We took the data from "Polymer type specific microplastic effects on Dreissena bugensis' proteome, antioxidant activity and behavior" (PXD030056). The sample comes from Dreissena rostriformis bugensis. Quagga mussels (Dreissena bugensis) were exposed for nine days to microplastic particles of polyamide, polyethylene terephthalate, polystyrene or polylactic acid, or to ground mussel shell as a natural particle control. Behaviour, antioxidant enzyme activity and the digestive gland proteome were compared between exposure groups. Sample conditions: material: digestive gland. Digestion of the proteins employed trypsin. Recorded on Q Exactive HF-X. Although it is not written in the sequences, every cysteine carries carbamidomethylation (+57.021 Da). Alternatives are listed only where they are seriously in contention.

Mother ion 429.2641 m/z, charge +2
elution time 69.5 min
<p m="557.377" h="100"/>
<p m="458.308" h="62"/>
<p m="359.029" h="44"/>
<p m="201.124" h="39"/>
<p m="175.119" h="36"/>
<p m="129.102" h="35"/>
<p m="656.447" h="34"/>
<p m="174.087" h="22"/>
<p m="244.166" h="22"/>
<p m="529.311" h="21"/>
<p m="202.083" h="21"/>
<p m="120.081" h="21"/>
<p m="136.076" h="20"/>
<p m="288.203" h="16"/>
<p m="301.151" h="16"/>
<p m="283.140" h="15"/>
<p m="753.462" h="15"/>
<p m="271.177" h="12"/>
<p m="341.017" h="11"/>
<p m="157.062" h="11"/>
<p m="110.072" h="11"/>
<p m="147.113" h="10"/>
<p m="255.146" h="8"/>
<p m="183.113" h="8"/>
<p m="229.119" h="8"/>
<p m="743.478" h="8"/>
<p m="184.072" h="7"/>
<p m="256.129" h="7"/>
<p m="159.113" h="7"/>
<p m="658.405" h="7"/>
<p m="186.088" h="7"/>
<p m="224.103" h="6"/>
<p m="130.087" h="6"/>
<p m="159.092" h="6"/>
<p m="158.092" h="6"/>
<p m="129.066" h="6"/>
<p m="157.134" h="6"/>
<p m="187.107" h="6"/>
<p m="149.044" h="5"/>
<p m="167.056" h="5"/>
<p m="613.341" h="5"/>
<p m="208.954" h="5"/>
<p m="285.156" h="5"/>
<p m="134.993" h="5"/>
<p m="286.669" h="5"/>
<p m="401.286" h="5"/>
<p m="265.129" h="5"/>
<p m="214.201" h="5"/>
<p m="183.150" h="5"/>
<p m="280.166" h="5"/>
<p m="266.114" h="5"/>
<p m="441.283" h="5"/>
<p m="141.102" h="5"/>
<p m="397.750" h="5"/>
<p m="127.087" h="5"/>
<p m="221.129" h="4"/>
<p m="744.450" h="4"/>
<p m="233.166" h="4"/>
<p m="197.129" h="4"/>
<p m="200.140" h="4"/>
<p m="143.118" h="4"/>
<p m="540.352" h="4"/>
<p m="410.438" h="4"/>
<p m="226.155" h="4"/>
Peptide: NSVVGLIR (confidence 0.99)
PTMs: none | Formula: C37H68N12O11 | Matched intensity: 46% | Bond coverage: 7 of 7 | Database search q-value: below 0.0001 | Protein: Uncharacterized protein (DPMN_164400, A0A9D4ESW1) | Position in protein: 29-36 | Order taken from the database: none
What each peak is:
m/z 557.377: y5
m/z 458.308: y4
m/z 175.119: y1
m/z 656.447: y6
m/z 174.087: a2
m/z 202.083: b2
m/z 288.203: y2
m/z 301.151: b3
m/z 283.140: b3-H2O
m/z 271.177: y2-NH3
m/z 743.478: y7
m/z 184.072: b2-H2O
m/z 159.113: int. SV-CO
m/z 158.092: y1-NH3
m/z 187.107: int. SV
m/z 401.286: y3
m/z 441.283: y4-NH3
m/z 540.352: y5-NH3